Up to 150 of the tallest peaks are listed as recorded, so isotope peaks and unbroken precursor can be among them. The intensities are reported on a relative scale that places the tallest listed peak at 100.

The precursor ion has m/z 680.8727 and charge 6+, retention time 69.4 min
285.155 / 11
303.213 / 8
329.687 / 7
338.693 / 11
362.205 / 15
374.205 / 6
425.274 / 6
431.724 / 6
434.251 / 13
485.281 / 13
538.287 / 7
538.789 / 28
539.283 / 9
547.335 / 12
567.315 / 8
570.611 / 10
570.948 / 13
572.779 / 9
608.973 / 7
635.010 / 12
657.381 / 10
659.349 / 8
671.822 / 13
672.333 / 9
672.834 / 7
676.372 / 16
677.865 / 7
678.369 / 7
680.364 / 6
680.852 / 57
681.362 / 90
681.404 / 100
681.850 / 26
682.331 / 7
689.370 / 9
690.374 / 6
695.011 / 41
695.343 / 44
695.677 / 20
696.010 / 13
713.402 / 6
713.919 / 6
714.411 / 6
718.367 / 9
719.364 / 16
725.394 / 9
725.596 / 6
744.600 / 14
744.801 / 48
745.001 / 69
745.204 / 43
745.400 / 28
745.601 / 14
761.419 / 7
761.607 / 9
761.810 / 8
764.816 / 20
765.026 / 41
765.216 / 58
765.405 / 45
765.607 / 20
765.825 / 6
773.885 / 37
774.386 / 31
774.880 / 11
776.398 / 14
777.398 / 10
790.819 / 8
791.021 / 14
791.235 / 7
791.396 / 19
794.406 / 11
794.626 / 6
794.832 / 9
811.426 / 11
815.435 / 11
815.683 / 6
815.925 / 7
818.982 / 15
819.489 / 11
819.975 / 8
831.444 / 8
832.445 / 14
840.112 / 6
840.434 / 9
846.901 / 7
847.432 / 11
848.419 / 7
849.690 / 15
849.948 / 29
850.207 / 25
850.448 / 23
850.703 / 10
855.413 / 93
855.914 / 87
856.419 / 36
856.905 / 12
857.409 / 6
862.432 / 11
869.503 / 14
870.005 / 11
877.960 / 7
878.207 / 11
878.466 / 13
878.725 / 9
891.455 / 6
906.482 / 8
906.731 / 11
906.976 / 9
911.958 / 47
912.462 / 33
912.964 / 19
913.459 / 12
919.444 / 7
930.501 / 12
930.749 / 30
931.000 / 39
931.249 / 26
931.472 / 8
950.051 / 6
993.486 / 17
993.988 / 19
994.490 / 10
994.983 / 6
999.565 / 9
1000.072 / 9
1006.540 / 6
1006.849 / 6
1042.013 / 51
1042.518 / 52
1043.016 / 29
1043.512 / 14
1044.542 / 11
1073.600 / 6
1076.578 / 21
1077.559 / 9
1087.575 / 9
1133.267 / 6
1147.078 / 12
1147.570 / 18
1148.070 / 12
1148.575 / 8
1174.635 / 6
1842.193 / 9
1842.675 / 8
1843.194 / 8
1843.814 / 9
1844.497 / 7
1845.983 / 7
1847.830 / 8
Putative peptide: IFTPLLHQIELEKPKPIPYIYGSRGPTEADELMKR
Certainty: 0.90
Chemical formula: C188H299N47O52S | Calculated mass: 4079.1918 Da | Share of listed intensity explained: 35% | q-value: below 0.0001 | Protein: Glucose-6-phosphate 1-dehydrogenase (G6PD, P11413) | Residues: 464-498
Fragment annotation: 303.21: y2; 329.69: y5-H2O²⁺; 338.69: y5²⁺; 362.21: b3; 374.21: internal IPY; 425.27: internal TPLL; 431.72: y7²⁺; 434.25: y3; 547.34: y4; 570.61: y15³⁺; 570.95: y15³⁺ 13C; 659.35: y5-NH3; 676.37: y5; 677.87: prec-H2O⁶⁺; 695.01: y18³⁺; 695.34: y18³⁺ 13C; 695.68: y18³⁺ 13C2; 696.01: y18³⁺ 13C3; 773.89: y14²⁺; 774.39: y14²⁺ 13C; 791.40: y6; 840.11: y22³⁺; 846.90: y15-NH3²⁺; 855.41: y15²⁺; 855.91: y15²⁺ 13C; 856.42: y15²⁺ 13C2; 862.43: y7; 911.96: y16²⁺; 912.46: y16²⁺ 13C; 912.96: y16²⁺ 13C2; 913.46: y16²⁺ 13C3; 993.49: y17²⁺; 993.99: y17²⁺ 13C; 994.49: y17²⁺ 13C2; 994.98: y17²⁺ 13C3; 1042.01: y18²⁺; 1042.52: y18²⁺ 13C; 1043.02: y18²⁺ 13C2; 1043.51: y18²⁺ 13C3; 1147.08: y20²⁺

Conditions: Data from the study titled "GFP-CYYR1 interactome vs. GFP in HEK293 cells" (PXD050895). Species: Homo sapiens. Sample details: strain: HEK293; material: cell lysate; extract: GFP-Trap affinity pull-down. The proteins had been digested by trypsin. Instrument = Q Exactive HF-X; fragmentation = HCD.